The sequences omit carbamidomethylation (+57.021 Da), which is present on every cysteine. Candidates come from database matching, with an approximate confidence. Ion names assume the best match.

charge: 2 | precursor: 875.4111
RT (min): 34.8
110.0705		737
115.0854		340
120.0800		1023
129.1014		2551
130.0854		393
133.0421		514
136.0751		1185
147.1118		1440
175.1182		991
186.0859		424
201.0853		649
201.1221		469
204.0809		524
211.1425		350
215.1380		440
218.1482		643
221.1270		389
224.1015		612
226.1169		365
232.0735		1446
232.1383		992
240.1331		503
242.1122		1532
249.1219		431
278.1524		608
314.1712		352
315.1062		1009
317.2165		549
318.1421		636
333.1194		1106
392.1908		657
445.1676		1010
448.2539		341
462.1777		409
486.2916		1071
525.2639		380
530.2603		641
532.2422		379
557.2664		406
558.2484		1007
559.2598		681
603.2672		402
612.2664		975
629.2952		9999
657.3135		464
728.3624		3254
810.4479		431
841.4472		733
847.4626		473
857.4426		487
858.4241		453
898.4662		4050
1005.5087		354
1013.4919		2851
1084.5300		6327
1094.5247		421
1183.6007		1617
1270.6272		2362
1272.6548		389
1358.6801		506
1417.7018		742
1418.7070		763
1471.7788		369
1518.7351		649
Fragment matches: 120.0800 (F immonium), 133.0421 (C(cam) immonium), 175.1182 (y1), 204.0809 (a2), 221.1270 (internal TF-CO), 232.0735 (b2), 232.1383 (y2), 249.1219 (internal TF), 315.1062 (b3-H2O), 333.1194 (b3), 462.1777 (b4-H2O), 532.2422 (y5), 612.2664 (y6-NH3), 629.2952 (y6), 728.3624 (y7), 841.4472 (y8), 898.4662 (y9), 1013.4919 (y10), 1084.5300 (y11), 1183.6007 (y12), 1270.6272 (y13), 1417.7018 (y14), 1418.7070 (y14 isotope), 1518.7351 (y15)
Interpretation: ACTFSVADGIVPGNEGR (prob. 99%)
Modifications: only the fixed ones
Theoretical neutral mass: 1748.8152 Da
Bond coverage: 13 of 16

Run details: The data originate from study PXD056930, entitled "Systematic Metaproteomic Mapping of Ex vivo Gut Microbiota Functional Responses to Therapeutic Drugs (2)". The proteins had been digested by trypsin. The spectra come from Orbitrap Exploris 480, and fragmentation was by HCD.